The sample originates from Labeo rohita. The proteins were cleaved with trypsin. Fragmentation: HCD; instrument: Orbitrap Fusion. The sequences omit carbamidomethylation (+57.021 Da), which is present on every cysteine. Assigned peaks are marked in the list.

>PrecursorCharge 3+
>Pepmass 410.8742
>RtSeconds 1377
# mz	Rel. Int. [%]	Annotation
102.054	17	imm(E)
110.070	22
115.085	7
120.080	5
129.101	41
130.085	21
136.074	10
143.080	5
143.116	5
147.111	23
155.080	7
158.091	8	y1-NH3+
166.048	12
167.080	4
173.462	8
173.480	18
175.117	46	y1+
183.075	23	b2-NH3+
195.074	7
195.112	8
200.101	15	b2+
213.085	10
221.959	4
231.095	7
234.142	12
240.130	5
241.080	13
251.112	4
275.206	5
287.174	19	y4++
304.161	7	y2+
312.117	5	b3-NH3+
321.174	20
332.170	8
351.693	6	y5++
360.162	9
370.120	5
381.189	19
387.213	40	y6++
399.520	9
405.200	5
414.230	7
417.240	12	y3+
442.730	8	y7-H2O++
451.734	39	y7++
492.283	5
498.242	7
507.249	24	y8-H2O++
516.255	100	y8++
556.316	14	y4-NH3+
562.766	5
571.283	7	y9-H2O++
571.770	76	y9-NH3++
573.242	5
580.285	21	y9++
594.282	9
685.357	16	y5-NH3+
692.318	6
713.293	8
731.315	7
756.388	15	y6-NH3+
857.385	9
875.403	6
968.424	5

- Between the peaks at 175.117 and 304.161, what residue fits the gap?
  The gap is 129.044, which matches glutamate (E), residue mass 129.043.

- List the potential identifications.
  1. AQEEAERLER - confident

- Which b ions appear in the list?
  b2.

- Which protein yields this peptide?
  T-cell activation Rho GTPase-activating-like isoform X1 (ROHU_037206, A0A498M2I1), residues 322 to 331 (not unique: other genes encoding it, 2).

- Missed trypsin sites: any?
  n = 1; after R7.

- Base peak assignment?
  You are looking at y8++ at m/z 516.255, which corresponds to the last 8 residues (EEAERLER), charge 2+.